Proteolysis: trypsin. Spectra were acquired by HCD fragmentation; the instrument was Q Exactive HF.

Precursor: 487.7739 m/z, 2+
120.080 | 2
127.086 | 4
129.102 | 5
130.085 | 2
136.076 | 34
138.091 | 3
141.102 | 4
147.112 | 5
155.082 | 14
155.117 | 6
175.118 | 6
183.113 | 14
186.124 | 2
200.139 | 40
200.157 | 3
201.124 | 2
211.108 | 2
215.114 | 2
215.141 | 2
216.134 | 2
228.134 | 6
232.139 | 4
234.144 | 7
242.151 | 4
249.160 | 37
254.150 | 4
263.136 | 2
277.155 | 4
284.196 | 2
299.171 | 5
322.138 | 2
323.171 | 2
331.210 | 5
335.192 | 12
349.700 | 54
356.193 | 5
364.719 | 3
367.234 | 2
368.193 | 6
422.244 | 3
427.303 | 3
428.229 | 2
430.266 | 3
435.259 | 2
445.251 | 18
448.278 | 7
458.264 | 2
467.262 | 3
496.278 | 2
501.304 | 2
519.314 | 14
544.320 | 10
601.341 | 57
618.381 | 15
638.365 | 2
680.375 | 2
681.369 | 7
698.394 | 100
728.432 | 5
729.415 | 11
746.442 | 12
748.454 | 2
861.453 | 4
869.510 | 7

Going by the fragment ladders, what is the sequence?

The precursor sits at m/z 487.7739 with charge 2+, so the neutral mass is 973.533 Da.

y ions: C-terminus first, starting mass water plus a proton (19.018):
y1 175.118: +156.100 = R
y2 232.139: +57.021 = G
y3 331.210: +99.071 = V
y4 445.251: +114.041 = N
y5 544.320: +99.069 = V
y6 601.341: +57.021 = G
y7 698.394: +97.053 = P
y8 861.453: +163.059 = Y
Delta mass, final y ion to intact peptide (MH+): 113.09 = L/I

So the match is IYPGVNVGR, and its mass works out to 973.535 Da. The steps do not tell L from I, so the letters chosen there are not shown by the ladders.

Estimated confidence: almost certain
Marked peaks: 175.118 is y1, 232.139 is y2, 331.210 is y3, 445.251 is y4, 544.320 is y5, 601.341 is y6, 698.394 is y7, 349.700 is y7++, 861.453 is y8, 277.155 is b2, 215.114 is y2-NH3, 428.229 is y4-NH3, 681.369 is y7-NH3, 356.193 is b3-H2O, 249.160 is a2, 127.086 is internal PG-CO, 155.082 is internal PG, 254.150 is internal PGV, 368.193 is internal PGVN, 467.262 is internal PGVNV, 136.076 is immonium Y